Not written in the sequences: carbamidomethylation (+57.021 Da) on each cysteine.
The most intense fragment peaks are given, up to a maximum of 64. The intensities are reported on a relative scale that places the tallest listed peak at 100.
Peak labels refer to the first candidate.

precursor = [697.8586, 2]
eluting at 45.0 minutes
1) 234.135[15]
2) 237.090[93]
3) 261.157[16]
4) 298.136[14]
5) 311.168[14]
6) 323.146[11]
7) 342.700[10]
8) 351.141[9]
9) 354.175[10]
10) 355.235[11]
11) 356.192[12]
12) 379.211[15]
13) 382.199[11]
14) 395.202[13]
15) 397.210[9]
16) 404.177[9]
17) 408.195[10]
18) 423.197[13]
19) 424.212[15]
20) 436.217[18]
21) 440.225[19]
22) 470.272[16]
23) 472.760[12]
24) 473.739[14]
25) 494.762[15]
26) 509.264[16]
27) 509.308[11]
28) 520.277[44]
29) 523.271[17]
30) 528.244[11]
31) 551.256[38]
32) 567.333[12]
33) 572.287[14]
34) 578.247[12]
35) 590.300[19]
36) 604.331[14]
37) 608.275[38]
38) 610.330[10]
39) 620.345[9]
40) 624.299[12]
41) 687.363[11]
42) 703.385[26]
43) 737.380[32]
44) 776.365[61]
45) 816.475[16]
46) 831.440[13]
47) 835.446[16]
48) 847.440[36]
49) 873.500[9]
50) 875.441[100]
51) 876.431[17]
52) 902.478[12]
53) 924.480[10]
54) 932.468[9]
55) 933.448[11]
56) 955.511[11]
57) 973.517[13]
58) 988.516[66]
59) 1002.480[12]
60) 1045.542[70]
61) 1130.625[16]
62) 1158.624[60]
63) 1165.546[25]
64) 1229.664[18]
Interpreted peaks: 237.090 [y2+] | 520.277 [y5+] | 423.197 [b4+] | 551.256 [b5+] | 608.275 [b6+] | 776.365 [b8+] | 875.441 [b9+] | 988.516 [b10+] | 494.762 [b10++] | 1045.542 [b11+] | 523.271 [b11++] | 1158.624 [b12+] | 1229.664 [b13+] | 395.202 [a4+] | 847.440 [a9+] | 1130.625 [a12+] | 323.146 [int(HQG)] | 354.175 [int(QGPA)] | 355.235 [int(LGLA)]
Likeliest peptide: GDIHQGPAVLGLAM[Oxidation] - 50% or GDIHQGPAVIGLAM[Oxidation] - 50%
The sequence fits with Ile and with Leu.
Precursor neutral mass: 1393.703 Da

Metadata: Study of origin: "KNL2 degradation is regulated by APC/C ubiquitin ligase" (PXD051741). Sample: Arabidopsis thaliana. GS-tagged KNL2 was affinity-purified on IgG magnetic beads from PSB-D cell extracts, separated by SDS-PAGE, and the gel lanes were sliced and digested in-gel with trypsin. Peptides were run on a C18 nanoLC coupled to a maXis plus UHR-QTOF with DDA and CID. Sample conditions: extract: IgG bead affinity purification, in-gel tryptic digest. enzyme=trypsin. Instrument: maXis.